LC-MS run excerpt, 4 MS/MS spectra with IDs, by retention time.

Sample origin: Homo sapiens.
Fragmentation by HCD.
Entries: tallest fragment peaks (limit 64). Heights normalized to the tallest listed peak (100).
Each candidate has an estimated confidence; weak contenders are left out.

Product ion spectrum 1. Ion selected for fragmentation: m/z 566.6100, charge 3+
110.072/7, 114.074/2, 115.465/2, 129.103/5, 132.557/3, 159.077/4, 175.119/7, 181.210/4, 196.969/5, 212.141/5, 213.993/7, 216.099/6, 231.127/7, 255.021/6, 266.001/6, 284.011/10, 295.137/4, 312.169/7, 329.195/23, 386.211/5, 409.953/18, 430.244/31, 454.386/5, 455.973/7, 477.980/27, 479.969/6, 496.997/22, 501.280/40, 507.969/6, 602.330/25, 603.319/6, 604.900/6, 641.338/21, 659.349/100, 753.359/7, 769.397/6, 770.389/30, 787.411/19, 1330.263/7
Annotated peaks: 175.119 (y1 +R) | 329.195 (y3 +GP) | 430.244 (y4 +T) | 501.280 (y5 +A) | 602.330 (y6 +T) | 659.349 (y7 +G) | 787.411 (y8 +Q) | 753.359 (b6) | 312.169 (y3-17) | 641.338 (y7-18) | 769.397 (y8-18) | 770.389 (y8-17) | 159.077 (int. AS) | 216.099 (int. SQ) | 110.072 (imm. H)
Proposed peptides:
1) [Carbamyl]-EKHSLDASQGTATGPR: 90%

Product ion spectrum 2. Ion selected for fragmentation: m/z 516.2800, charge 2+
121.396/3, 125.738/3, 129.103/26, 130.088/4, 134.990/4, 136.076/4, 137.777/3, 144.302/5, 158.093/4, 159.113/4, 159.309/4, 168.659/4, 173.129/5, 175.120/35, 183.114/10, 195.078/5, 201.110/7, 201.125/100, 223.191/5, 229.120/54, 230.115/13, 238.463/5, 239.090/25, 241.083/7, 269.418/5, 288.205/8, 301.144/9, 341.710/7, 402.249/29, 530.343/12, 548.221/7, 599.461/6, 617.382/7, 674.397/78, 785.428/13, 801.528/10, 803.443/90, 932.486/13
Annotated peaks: 175.120 (y1 +R) | 288.205 (y2 +I) | 402.249 (y3 +N) | 530.343 (y4 +K) | 617.382 (y5 +S) | 674.397 (y6 +G) | 803.443 (y7 +E) | 932.486 (y8 +E) | 229.120 (b2 +VE) | 158.093 (y1-17) | 785.428 (y7-18) | 201.125 (a2)
Proposed peptides:
1) VEEGSKNIR: 99%

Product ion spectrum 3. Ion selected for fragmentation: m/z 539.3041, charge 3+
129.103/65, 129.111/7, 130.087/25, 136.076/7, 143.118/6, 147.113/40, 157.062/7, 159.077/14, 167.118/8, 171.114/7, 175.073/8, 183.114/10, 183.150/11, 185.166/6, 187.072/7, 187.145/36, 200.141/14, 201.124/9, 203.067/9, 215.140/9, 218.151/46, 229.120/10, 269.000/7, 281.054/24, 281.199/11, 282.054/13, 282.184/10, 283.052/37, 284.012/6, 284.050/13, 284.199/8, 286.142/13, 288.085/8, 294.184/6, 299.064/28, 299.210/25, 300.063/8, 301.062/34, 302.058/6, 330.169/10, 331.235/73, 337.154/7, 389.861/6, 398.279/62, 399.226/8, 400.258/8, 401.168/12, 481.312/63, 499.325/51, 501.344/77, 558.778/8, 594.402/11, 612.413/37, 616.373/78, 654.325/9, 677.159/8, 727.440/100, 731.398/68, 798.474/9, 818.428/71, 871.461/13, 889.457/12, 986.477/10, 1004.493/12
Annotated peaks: 147.113 (y1 +K) | 218.151 (y2 +A) | 331.235 (y3 +L) | 501.344 (y5 +GI) | 616.373 (y6 +D) | 731.398 (y7 +D) | 818.428 (y8 +S) | 889.457 (y9 +A) | 1004.493 (y10 +D) | 200.141 (b2 +KA) | 299.210 (b3 +V) | 398.279 (b4 +V) | 499.325 (b5 +T) | 612.413 (b6 +L) | 727.440 (b7 +D) | 798.474 (b8 +A) | 129.103 (y1-18) | 130.087 (y1-17) | 201.124 (y2-17) | 871.461 (y9-18) | 986.477 (y10-18) | 183.114 (b2-17) | 281.199 (b3-18) | 282.184 (b3-17) | 481.312 (b5-18) | 594.402 (b6-18) | 143.118 (int. AV-28) | 159.077 (int. AS) | 171.114 (int. AV) | 175.073 (int. SD-28) | 187.072 (int. DA) | 187.145 (int. TL-28) | 203.067 (int. SD) | 215.140 (int. TL) | 229.120 (int. LD) | 284.199 (int. GIL) | 286.142 (int. DGI) | 288.085 (int. DDG) | 330.169 (int. TLD) | 399.226 (int. DGIL) | 401.168 (int. DDGI)
Proposed peptides:
1) KAVVTLDASDDGILAK: 99%

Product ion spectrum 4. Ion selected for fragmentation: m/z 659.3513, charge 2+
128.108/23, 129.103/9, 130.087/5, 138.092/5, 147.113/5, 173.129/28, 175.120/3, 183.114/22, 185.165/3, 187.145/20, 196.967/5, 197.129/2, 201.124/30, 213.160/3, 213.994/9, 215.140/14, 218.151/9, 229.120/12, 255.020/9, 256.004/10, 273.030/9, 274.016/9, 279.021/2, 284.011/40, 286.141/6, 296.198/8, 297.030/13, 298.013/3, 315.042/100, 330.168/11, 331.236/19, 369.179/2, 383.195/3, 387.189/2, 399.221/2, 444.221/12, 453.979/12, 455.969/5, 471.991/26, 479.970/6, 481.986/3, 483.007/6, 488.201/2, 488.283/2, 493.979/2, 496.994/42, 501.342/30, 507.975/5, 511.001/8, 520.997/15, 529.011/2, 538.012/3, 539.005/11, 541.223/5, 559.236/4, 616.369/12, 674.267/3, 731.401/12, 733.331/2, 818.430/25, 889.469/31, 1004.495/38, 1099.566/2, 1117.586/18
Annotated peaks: 147.113 (y1 +K) | 218.151 (y2 +A) | 331.236 (y3 +L) | 501.342 (y5 +GI) | 616.369 (y6 +D) | 731.401 (y7 +D) | 818.430 (y8 +S) | 889.469 (y9 +A) | 1004.495 (y10 +D) | 1117.586 (y11 +L) | 201.124 (b2 +VT) | 129.103 (y1-18) | 130.087 (y1-17) | 1099.566 (y11-18) | 183.114 (b2-18) | 296.198 (b3-18) | 173.129 (a2) | 286.141 (int. DGI) | 330.168 (int. TLD) | 387.189 (int. LDAS)
Proposed peptides:
1) VTLDASDDGILAK: 99%